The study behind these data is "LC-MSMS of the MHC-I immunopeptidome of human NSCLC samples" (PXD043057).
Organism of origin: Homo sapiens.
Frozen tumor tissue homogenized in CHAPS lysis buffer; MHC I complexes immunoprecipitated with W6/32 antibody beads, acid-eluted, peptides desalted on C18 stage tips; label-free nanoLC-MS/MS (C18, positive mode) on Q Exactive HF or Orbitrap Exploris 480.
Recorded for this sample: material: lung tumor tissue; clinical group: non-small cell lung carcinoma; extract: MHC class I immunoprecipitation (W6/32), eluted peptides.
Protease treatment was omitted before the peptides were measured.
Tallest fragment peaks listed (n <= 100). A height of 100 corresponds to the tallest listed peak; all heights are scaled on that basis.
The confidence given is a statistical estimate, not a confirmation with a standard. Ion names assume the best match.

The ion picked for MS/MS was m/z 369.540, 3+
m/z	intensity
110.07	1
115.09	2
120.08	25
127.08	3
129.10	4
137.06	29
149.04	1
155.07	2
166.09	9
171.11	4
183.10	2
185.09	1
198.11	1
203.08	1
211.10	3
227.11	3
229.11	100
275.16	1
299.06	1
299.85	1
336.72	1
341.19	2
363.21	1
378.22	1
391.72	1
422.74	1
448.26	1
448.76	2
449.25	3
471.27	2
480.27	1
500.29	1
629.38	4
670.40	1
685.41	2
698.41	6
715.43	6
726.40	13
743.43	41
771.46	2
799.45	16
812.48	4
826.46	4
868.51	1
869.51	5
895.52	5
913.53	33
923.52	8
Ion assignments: y(1) +F 166.09; b(5) 629.38; b(6) +N 743.43; b(8)²⁺ +PT 471.27; b(2)-NH3 227.11; b(6)-NH3 726.40; b(6)-H2O²⁺ 363.21; b(8)-H2O 923.52; a(6) 715.43; int KTRN 500.29; imm. F 120.08
Best match: SRKTRNPTF (90%)
PTMs: none; Calculated monoisotopic mass: 1105.5992 Da; From protein: Phosphatidylinositol 4-phosphate 3-kinase C2 domain-containing subunit alpha (PIK3C2A, O00443); Observed mass: 1105.598 Da